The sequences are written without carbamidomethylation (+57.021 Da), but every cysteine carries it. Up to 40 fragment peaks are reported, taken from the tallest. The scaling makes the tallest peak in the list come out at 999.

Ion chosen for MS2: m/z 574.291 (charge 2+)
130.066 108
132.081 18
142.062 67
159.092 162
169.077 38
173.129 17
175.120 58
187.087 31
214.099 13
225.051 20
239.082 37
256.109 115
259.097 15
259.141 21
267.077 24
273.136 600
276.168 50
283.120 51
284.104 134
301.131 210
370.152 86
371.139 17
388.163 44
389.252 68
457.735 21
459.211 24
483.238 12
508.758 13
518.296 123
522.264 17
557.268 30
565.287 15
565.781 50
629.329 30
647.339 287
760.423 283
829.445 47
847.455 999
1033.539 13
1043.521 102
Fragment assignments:
y_1	175.12
y_2	276.17
y_3	389.25
y_4	518.30
y_5	647.34
y_6	760.42
y_7	847.46
y_8	1033.54
b_2	301.13
b_3	388.16
y_2-NH3	259.14
y_5-H2O	629.33
y_7-H2O	829.45
y_8-NH3++	508.76
b_2-H2O	283.12
b_2-NH3	284.10
b_3-H2O	370.15
b_3-NH3	371.14
b_4-H2O	483.24
a_2	273.14
precursor-H2O++	565.29
precursor-NH3++	565.78
internal SIEE	459.21
immonium W	159.09
Call: NWSIEEITR
Probability: 99%
Mods: none
Formula: C50H78N14O17
Monoisotopic mass: 1146.5669 Da
Matched intensity: 83%
Taxon: Vibrio cholerae
Neutral mass: 1146.567 Da
Order taken from the database: none

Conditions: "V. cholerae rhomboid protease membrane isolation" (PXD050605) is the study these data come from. The sample originates from Vibrio cholerae O1 biovar El Tor str. N16961. Experimental condition: strain: N16961; material: membrane fraction; fraction: gel band 10. Protein digestion was performed with trypsin. The spectra were recorded on Orbitrap Fusion Lumos.